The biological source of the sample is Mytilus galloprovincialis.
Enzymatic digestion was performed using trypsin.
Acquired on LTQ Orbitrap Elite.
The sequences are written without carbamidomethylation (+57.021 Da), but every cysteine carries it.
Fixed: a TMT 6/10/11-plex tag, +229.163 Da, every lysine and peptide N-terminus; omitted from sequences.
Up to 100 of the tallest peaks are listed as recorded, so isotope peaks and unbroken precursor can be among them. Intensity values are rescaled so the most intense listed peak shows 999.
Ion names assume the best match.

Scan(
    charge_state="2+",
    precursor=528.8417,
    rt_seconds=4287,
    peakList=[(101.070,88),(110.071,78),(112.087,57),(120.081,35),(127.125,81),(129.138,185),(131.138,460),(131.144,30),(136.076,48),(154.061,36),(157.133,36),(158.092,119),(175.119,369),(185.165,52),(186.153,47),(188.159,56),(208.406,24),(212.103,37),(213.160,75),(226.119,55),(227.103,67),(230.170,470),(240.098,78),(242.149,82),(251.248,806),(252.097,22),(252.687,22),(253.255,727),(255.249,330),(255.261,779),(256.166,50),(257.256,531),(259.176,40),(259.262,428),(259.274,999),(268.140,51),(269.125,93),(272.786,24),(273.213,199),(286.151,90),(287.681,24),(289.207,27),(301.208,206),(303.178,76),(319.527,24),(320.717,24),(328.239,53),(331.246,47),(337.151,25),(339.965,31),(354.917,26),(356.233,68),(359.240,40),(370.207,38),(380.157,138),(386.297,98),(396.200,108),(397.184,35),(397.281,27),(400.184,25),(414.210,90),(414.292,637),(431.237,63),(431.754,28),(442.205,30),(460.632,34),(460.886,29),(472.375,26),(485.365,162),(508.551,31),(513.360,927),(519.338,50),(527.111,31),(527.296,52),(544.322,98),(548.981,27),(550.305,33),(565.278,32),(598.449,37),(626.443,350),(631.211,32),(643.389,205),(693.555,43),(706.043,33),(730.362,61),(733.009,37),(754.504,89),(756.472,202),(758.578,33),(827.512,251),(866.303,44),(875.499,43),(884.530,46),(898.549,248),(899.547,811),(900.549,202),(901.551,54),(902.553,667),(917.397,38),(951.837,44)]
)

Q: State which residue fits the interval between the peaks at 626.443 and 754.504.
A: Observed difference: 128.061. Matching residue: glutamine (Q). Residue mass: 128.059.

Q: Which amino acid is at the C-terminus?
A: R (arginine).

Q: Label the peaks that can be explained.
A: 175.119 (y1); 303.178 (y2); 431.237 (y3); 544.322 (y4); 643.389 (y5); 756.472 (y6); 301.208 (b1); 414.292 (b2); 513.360 (b3); 626.443 (b4); 754.504 (b5); 158.092 (y1-NH3); 286.151 (y2-NH3); 414.210 (y3-NH3); 273.213 (a1); 386.297 (a2); 485.365 (a3); 598.449 (a4); 370.207 (internal-IQQ); 101.070 (imm(Q)); 112.087 (imm(R-NH3)); 230.170 (cleaved tag); 127.125 (reporter ion); 129.138 (reporter ion); 131.138 (reporter ion); 131.144 (reporter ion)

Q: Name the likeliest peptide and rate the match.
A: ALVIQQR
Confidence: 99%